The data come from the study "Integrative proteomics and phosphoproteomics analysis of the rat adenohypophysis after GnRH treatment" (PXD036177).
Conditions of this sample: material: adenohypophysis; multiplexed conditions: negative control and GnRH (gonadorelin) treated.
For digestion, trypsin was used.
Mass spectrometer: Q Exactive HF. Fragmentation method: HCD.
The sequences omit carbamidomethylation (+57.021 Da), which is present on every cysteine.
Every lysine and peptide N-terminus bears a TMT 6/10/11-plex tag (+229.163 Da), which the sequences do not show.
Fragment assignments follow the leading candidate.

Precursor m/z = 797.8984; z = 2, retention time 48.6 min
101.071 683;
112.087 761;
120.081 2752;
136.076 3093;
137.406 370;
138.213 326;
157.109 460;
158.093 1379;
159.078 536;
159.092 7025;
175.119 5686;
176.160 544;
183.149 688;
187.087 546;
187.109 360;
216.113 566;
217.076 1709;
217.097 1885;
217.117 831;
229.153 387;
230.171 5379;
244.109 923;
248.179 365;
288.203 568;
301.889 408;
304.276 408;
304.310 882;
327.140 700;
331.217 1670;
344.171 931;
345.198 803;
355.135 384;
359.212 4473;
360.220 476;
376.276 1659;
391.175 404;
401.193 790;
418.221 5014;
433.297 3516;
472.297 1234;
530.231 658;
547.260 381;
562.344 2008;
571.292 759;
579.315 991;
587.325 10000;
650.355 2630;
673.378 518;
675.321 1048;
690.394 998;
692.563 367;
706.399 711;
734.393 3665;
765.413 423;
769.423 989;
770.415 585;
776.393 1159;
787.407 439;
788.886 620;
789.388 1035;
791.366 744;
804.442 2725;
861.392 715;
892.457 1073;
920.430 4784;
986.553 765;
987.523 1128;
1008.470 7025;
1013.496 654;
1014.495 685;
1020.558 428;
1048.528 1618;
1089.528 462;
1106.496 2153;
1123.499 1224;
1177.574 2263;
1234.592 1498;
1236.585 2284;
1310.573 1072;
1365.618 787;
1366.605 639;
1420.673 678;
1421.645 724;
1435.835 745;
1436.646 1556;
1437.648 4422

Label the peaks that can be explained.
101.07: immonium Q, 112.09: immonium R-NH3, 120.08: immonium F, 157.11: y1-H2O, 158.09: y1-NH3, 159.09: immonium W, 175.12: y1, 216.11: int GW-CO, 230.17: intact tag, 244.11: int GW, 331.22: a1, 344.17: y2-NH3, 359.21: b1, 401.19: y3-NH3, 418.22: y3, 472.30: b2, 530.23: y4-NH3, 547.26: y4, 587.33: b3, 675.32: y5, 706.40: a4, 734.39: b4, 788.89: parent-H2O²⁺, 789.39: parent-NH3²⁺, 1008.47: y7, 1048.53: b6, 1123.50: y8, 1177.57: b7, 1234.59: b8, 1236.59: y9, 1420.67: b9

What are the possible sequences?
  ELDFWQEGWR (prob. 99%)